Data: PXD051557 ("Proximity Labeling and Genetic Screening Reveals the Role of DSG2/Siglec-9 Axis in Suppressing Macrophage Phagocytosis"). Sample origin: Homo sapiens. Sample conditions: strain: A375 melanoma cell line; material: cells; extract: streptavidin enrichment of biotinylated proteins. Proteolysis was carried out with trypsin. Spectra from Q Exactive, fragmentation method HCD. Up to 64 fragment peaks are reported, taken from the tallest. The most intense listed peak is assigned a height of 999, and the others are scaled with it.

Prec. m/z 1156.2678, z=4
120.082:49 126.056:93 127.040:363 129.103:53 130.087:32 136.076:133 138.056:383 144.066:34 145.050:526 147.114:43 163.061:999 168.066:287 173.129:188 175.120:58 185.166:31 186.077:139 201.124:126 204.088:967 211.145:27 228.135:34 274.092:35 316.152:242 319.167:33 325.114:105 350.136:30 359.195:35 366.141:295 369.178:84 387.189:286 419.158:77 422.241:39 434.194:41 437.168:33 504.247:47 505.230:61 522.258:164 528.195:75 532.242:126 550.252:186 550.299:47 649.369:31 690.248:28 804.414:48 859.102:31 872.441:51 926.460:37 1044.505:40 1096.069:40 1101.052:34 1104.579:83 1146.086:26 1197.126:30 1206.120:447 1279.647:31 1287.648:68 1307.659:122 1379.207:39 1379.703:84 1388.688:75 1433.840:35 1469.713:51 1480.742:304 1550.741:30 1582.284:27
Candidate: SLDAYPILNQAQALEN(HexNAc2Hex9)HTEVQFQK
Reliability: 90%
Calculated monoisotopic mass: 4621.0111 Da
Error: +6.7 ppm
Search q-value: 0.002
Source protein: Integrin alpha-3 (ITGA3, P26006)
Position in protein: 590-613
Taxon: Homo sapiens
Order not fixed by the main ion series: S1-L2, P6-E19, F22-Q23
Explained peaks: 147.114 (y1 +K), 422.241 (y3 +FQ), 550.299 (y4 +Q), 649.369 (y5 +V), 1104.579 (y19(2+)), 201.124 (b2 +SL), 316.152 (b3 +D), 387.189 (b4 +A), 550.252 (b5 +Y), 129.103 (y1-H2O), 130.087 (y1-NH3), 1096.069 (y19-NH3(2+)), 369.178 (b4-H2O), 532.242 (b5-H2O), 173.129 (a2), 359.195 (a4), 522.258 (a5), 138.056 (HexNAc fragment oxonium), 144.066 (HexNAc fragment oxonium), 168.066 (HexNAc-2H2O oxonium), 186.077 (HexNAc-H2O oxonium), 204.088 (HexNAc oxonium), 366.141 (HexHexNAc oxonium), 528.195 (Hex2HexNAc oxonium), 1379.207 (Y0(2+)), 1480.742 (Y1(2+)), 1582.284 (Y2(2+)), 211.145 (int(PI)), 228.135 (int(LN)), 350.136 (int(DAY)), 504.247 (int(EVQF)), 120.082 (immonium F), 136.076 (immonium Y), 1379.703 (Y0(2+) iso1)